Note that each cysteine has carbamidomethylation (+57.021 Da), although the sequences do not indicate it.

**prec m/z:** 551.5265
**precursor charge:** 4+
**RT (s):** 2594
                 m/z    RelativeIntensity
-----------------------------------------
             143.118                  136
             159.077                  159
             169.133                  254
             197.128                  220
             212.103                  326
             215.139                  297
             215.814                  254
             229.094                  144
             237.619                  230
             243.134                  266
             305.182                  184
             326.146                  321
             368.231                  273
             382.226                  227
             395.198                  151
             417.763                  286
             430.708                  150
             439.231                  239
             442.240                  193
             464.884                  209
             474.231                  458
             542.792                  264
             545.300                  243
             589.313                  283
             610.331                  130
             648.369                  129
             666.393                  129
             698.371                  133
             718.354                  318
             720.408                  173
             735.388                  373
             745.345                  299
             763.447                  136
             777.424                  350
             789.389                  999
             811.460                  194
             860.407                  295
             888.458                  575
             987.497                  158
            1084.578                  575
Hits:
* KPEELTIPGDAGGPCAPHTQK - 60%
Assigned peaks:
y14³⁺ 464.884
b7 811.460
b6 698.371
y5 610.331

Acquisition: Derived from Bos taurus. Experimental condition: material: testes parenchyma. The protease used was trypsin. Mass spectrometer Q Exactive, fragmentation HCD.